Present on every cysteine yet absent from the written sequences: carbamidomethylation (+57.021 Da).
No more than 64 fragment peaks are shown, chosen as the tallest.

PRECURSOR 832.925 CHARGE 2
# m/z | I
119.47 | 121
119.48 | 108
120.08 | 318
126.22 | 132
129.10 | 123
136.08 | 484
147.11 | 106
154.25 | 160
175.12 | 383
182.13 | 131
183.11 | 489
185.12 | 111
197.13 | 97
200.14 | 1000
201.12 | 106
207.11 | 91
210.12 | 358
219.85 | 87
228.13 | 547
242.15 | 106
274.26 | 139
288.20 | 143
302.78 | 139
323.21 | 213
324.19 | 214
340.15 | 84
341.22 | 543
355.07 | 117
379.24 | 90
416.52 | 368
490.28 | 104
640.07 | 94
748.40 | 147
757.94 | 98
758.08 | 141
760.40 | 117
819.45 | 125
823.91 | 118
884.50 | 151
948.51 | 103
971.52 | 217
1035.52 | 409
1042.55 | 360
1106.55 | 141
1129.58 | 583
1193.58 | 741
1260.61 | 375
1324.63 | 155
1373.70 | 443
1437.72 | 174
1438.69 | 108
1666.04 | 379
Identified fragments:
175.12	y1
288.20	y2
748.40	y6
819.45	y7
1035.52	y9
1106.55	y10
1193.58	y11
1324.63	y12
1437.72	y13
228.13	b2
341.22	b3
971.52	y9-CH4SO
1042.55	y10-CH4SO
1129.58	y11-CH4SO
210.12	b2-H2O
323.21	b3-H2O
324.19	b3-NH3
200.14	a2
823.91	prec-H2O²⁺
Ranked matches:
  QVLMSASEAAEM(+15.99)ILR - near certain
Modifications: oxidation on M12
Elemental formula: C69H121N19O24S2
Cleavages seen: 9 of 14
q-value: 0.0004
Protein: T-complex protein 1 subunit beta (CCT2, Q9W392)
Residues: 502-516
Observed mass: 1663.835 Da
Order taken from the database: Q1-V2, S7-E8, A10-I13

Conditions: The sample material stems from Drosophila melanogaster. Sample details: material: flight muscle. Protein digestion was performed with trypsin. MS instrument: Q Exactive HF | fragmentation: HCD.